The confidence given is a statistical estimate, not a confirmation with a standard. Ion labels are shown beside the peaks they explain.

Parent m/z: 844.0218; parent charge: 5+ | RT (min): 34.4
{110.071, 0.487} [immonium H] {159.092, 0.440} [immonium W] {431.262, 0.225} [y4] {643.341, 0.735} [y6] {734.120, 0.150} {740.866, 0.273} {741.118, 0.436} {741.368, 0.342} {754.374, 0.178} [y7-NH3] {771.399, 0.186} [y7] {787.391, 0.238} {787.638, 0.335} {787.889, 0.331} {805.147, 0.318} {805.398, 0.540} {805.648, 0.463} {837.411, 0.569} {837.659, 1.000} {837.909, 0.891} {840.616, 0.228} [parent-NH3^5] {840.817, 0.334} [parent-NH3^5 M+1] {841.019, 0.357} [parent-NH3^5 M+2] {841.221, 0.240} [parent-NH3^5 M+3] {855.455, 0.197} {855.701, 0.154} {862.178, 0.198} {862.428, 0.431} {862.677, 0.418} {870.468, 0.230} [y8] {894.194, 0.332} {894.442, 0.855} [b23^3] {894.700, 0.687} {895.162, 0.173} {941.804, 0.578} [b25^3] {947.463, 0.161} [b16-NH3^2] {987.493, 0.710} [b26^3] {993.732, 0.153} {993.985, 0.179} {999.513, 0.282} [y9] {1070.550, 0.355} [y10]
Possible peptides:
1. MDQDRILYRGEAFTLTGNSLRQDAAHWAEVQPDGQVK, strong
Modifications: none
Elemental formula: C182H283N55O59S
Error: +4.0 ppm
Bond coverage: 9 of 36
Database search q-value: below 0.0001
Protein match: CBM6 domain-containing protein (Amuc_1437, B2UKY6)
Residues: 1-37
Taxon: Akkermansia muciniphila
Neutral mass: 4215.073 Da
Order not shown by the fragments: M1-D23, P32-D33, G34-K37

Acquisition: This one is from Akkermansia muciniphila ATCC BAA-835. Sample details: strain: MucT (ATCC BAA-835); material: cells; medium: basal medium; treatment: vehicle control; time: 21 h. The proteins were cleaved with trypsin. Which instrument and fragmentation? Orbitrap Exploris 480 and HCD.